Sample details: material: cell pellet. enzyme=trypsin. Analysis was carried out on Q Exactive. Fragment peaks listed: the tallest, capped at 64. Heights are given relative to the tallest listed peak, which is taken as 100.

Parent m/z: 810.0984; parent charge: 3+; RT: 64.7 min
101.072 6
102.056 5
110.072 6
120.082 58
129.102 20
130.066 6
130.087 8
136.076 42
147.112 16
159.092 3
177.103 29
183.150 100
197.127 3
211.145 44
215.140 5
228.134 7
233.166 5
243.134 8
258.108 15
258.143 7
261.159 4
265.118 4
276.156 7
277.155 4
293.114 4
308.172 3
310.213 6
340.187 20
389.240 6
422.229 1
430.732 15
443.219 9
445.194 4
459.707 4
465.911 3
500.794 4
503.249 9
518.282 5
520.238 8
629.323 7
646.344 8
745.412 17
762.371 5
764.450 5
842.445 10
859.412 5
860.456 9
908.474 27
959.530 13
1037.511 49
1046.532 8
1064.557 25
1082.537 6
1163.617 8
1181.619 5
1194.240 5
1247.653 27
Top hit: GFPIVLHGSSSVPIEYVQEIEK
P(correct): 0.90
Formula: C112H174N26O34; Monoisotopic mass: 2427.2686 Da; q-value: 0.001; Measured neutral mass: 2427.273 Da; Stretches of unproven order: G1-H7, G8-V12, P13-I14
Assignments: 101.072 imm Q, 102.056 imm E, 110.072 imm H, 120.082 imm F, 129.102 y1-18, 130.066 y2-17^2, 130.087 y1-17, 136.076 imm Y, 147.112 y1, 177.103 a2, 183.150 int. PI-28, 197.127 int. VP, 211.145 int. PI, 215.140 int. IE-28, 228.134 int. VQ, 243.134 int. IE, 258.108 int. QE, 258.143 y2-18, 265.118 int. EY-28, 276.156 y2, 293.114 int. EY, 308.172 int. LHG, 310.213 int. PIV, 340.187 int. PIE, 389.240 y3, 503.249 int. PIEY, 518.282 y4, 520.238 int. EYVQ, 629.323 y5-17, 646.344 y5, 745.412 y6, 764.450 b7, 842.445 b16^2, 908.474 y7, 1037.511 y8, 1064.557 b11-18, 1163.617 b12-18, 1181.619 b12, 1247.653 y10